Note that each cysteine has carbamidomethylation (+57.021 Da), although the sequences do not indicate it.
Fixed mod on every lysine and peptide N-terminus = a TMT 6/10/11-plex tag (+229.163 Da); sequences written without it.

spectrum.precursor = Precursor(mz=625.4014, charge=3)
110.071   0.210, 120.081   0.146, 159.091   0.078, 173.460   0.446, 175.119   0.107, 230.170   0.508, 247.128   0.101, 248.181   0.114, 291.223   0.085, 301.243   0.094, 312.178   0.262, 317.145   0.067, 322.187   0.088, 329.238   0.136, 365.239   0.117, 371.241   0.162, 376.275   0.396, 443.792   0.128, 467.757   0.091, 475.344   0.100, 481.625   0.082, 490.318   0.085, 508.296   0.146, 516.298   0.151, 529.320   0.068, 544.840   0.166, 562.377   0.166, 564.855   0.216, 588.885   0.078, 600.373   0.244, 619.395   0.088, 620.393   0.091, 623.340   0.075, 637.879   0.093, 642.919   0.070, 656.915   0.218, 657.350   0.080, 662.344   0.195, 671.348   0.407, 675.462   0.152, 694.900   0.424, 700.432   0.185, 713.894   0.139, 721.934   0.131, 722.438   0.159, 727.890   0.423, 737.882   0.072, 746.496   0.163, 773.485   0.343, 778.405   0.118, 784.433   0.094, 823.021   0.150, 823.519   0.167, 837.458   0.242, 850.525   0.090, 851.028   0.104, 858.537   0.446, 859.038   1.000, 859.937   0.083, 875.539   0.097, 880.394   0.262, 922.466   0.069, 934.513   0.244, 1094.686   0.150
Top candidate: VAEKLEALSVK
Confidence: secure, 99%
Mods: only the fixed ones | Elemental formula: C77[13C]12H155N16[15N]3O23 | Precursor mass error: -1.8 ppm | Backbone bonds with an ion: 9 of 10 | From protein: Ran-specific GTPase-activating protein (RANBP1, P43487) | Order not shown by the fragments: A2-E3
Peaks accounted for:
230.170 → intact tag
376.275 → y1
773.485 → y10++
600.373 → b7++
656.915 → b8++
564.855 → b6++
700.432 → b9++
562.377 → y3
746.496 → y5
675.462 → y4
329.238 → b1
443.792 → b4++
365.239 → y5-NH3++
475.344 → y2
875.539 → y6
301.243 → a1
619.395 → parent-H2O+++
529.320 → b3

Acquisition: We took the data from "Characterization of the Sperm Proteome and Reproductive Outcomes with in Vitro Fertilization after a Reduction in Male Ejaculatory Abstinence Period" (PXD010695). The biological material was derived from Homo sapiens. The sample: material: sperm from semen; clinical group: normal. Peptides were produced with trypsin as the protease. Which instrument and fragmentation? Orbitrap Fusion and HCD.